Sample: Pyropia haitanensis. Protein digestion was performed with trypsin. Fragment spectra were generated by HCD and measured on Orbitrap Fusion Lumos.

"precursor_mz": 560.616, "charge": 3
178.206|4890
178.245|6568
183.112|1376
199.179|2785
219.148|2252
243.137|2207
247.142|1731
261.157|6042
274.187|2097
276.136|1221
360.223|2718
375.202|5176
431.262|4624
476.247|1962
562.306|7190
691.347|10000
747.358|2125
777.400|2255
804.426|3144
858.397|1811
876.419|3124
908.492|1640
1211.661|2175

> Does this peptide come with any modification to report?
Negative.

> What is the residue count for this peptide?
Length: 15 residues.

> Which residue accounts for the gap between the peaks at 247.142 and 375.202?
Peak-to-peak difference 128.060; matches glutamine (Q), residue mass 128.059.

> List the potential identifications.
VFQVTDGEIEMAVNK
Confidence in the match: 0.99

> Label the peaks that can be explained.
219.148: a_2 | 247.142: b_2 | 261.157: y_2 | 276.136: FQ internal | 360.223: y_3 | 375.202: b_3 | 431.262: y_4 | 476.247: FQVT internal | 562.306: y_5 | 691.347: y_6 | 747.358: b_7 | 804.426: y_7 | 858.397: b_8-H2O | 876.419: b_8

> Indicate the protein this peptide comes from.
Uncharacterized protein (I4F81_007518, A0ACC3C4B0, Pyropia yezoensis), residues 517 to 531.